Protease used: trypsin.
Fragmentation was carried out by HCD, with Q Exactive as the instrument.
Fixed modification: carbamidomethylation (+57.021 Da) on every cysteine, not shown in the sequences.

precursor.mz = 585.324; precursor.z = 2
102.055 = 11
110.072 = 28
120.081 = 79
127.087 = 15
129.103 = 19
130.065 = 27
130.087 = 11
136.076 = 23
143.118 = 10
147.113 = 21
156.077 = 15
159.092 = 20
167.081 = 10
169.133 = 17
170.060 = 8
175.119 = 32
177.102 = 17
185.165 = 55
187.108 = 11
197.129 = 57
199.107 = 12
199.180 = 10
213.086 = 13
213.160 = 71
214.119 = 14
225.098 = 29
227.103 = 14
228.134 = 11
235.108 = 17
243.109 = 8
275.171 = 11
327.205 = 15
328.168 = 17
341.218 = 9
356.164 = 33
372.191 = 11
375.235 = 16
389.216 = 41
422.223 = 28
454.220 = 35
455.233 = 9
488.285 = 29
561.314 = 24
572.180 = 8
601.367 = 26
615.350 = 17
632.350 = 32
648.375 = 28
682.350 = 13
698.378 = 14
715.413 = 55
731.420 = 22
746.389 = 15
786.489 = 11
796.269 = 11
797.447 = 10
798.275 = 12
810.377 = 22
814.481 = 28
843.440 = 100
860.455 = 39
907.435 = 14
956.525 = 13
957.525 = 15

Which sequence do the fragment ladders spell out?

The precursor, m/z 585.324 with charge state 2+, has neutral mass 1168.633 Da.

y ions in order from the C-terminus, measured from water plus a proton (19.018):
y1 147.113: +128.095 = K
y2 275.171: +128.058 = Q
y3 389.216: +114.045 = N
y4 488.285: +99.069 = V
y5 601.367: +113.082 = L/I
y6 715.413: +114.046 = N
y7 814.481: +99.068 = V
MH+ minus the last y ion: 355.16 = a gap that this step does not resolve

b-ion ladder, read starting at the N-terminus, from a single proton (1.007):
b? 356.164: +355.157 = a gap that this step does not resolve
b? 455.233: +99.069 = V

Sequence with mass gaps: (355.157 Da)VNLVNQK. Read L as L or I.

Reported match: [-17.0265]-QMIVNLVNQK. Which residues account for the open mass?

- [-17.0265]-QMI: calculated 355.157, observed 355.157
The peptide's calculated mass is 1168.627 Da.

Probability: 99%
Annotated peaks: 129.103 [y1-H2O]; 130.087 [y1-NH3]; 147.113 [y1]; 275.171 [y2]; 327.205 [int(IVN)]; 328.168 [a3]; 356.164 [b3]; 372.191 [y3-NH3]; 389.216 [y3]; 455.233 [b4]; 488.285 [y4]; 601.367 [y5]; 698.378 [y6-NH3]; 715.413 [y6]; 797.447 [y7-NH3]; 814.481 [y7]